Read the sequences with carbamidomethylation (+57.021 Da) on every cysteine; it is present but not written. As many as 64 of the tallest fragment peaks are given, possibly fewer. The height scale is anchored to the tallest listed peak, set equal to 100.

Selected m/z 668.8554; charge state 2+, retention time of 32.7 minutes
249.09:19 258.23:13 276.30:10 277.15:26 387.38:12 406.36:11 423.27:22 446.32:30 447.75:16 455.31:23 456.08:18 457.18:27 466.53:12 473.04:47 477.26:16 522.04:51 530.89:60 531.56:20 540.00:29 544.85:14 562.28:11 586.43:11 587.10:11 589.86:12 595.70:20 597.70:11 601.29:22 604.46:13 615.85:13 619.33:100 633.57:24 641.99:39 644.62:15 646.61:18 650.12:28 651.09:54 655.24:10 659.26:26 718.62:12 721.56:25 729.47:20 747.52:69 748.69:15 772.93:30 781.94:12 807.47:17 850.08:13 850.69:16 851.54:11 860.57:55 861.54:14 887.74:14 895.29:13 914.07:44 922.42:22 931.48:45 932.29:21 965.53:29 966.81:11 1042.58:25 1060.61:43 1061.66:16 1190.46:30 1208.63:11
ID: FEEALKPVFEK
Certainty: 0.90
Elemental formula: C64H97N13O18; Calculated monoisotopic mass: 1335.7075 Da; Precursor mass error: -8.4 ppm; Bond coverage: 8 of 10; Neutral mass: 1335.696 Da; Order taken from the database: F1-E2, P7-V8
Fragment matches: 249.09 -> a2+ | 258.23 -> y2-H2O+ | 276.30 -> y2+ | 277.15 -> b2+ | 423.27 -> y3+ | 466.53 -> y8++ | 477.26 -> b4+ | 522.04 -> y4+ or y9-H2O++ | 530.89 -> y9++ | 601.29 -> y5-H2O+ | 619.33 -> y5+ | 729.47 -> y6-H2O+ | 747.52 -> y6+ | 748.69 -> y6+ isotope | 860.57 -> y7+ | 861.54 -> y7+ isotope | 931.48 -> y8+ | 932.29 -> y8+ isotope | 1042.58 -> y9-H2O+ | 1060.61 -> y9+ | 1190.46 -> b10+

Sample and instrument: Sample conditions: organism: Thraustochytrium sp; strain: ATCC 26185; material: cells; treatment: NaCl 0 g/L. The peptides result from digestion with trypsin. Fragmentation method: CID. Fragment masses are of low resolution, good to about 0.5 m/z.